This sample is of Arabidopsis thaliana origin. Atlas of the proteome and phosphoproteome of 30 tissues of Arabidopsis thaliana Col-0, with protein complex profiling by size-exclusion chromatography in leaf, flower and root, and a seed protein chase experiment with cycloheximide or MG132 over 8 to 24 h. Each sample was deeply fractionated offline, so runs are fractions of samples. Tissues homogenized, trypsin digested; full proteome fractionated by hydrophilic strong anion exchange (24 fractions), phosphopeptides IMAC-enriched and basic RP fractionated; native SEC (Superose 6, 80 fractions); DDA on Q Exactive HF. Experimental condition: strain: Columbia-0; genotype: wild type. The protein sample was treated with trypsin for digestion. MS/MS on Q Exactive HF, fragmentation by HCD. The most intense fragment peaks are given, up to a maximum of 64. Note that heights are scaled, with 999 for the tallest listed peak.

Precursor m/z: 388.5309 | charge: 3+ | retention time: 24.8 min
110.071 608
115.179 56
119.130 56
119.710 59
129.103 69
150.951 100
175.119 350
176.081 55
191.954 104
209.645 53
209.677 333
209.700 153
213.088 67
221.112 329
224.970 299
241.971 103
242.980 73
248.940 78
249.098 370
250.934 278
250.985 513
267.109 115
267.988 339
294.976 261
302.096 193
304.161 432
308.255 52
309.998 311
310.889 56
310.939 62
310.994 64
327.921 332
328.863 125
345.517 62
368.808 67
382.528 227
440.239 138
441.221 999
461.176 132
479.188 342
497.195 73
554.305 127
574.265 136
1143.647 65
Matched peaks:
- imm. H, 110.07
- y1, 175.12
- y3^2, 221.11
- b4^2, 249.10
- b2, 267.11
- y2, 304.16
- y8^3, 345.52
- parent-18^3, 382.53
- y7-18^2, 440.24
- y3, 441.22
- b4-18, 479.19
- b4, 497.20
- y4, 554.31
Candidate peptides:
1) EHETLIHER, 0.99
Modified residues: none
Chemical formula: C49H78N16O17
Mass error: -1.9 ppm
Bonds covered: 7 of 8
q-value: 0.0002
Stretches of unproven order: E3-T4